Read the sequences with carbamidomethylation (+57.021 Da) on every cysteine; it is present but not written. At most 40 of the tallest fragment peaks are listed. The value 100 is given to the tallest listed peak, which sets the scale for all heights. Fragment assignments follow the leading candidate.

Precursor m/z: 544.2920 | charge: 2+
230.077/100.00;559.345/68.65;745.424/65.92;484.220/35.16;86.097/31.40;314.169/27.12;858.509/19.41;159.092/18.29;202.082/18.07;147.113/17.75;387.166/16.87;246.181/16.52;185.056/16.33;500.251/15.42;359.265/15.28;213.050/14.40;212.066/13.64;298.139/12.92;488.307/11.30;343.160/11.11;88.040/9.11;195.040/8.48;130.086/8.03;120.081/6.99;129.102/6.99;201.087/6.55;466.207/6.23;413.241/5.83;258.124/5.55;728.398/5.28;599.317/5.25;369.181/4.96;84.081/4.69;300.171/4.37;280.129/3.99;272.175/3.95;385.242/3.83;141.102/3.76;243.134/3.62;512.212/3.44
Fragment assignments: [(147.113, "y1 +K"), (246.181, "y2 +V"), (359.265, "y3 +L"), (488.307, "y4 +E"), (559.345, "y5 +A"), (745.424, "y6 +W"), (858.509, "y7 +L"), (230.077, "b2 +DN"), (343.160, "b3 +L"), (129.102, "y1-H2O"), (130.086, "y1-NH3"), (728.398, "y6-NH3"), (212.066, "b2-H2O"), (213.050, "b2-NH3"), (512.212, "b4-NH3"), (88.040, "a1"), (202.082, "a2"), (201.087, "int. AE"), (243.134, "int. EL"), (258.124, "int. WA"), (272.175, "int. LW-CO"), (300.171, "int. LW"), (314.169, "int. AEL"), (387.166, "int. WAE"), (413.241, "int. AELV"), (500.251, "int. LWAE"), (84.081, "Imm-K-NH3"), (86.097, "Imm-L/I"), (159.092, "Imm-W")]
Candidate sequences:
#1 DNLWAELVK (prob. 99%)
PTMs: none | Elemental formula: C50H78N12O15 | Precursor mass error: -1.4 ppm | Intensity explained: 84% | Protein match: amidase (SMACR_01628, A0A8S8ZWM5) | Precursor neutral mass: 1086.569 Da

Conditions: Sample organism: Sordaria macrospora. Cleavage enzyme: trypsin. The peptides were measured on Q Exactive HF. The peak lists were processed by MaxQuant, which moves fragments of known charge to their 1+ m/z.